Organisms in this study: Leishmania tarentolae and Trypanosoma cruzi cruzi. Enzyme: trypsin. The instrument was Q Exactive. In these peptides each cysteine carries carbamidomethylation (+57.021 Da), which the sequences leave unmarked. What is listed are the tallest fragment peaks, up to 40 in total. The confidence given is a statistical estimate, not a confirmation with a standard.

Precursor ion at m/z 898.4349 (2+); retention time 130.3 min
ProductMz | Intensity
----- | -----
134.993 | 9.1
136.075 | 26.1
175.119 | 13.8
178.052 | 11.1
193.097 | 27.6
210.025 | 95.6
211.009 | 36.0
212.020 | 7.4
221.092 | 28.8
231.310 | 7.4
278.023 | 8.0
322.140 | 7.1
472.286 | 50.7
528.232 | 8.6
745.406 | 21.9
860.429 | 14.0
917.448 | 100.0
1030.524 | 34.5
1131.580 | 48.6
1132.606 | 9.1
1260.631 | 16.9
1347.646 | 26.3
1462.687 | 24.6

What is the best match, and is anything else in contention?
* GYLDSETLGDCLPSLR, probability 99%

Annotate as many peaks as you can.
136.08 (immonium Y) | 175.12 (y1) | 193.10 (a2) | 221.09 (b2) | 472.29 (y4) | 745.41 (y6) | 860.43 (y7) | 917.45 (y8) | 1030.52 (y9) | 1131.58 (y10) | 1260.63 (y11) | 1347.65 (y12) | 1462.69 (y13)

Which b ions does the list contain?
b2.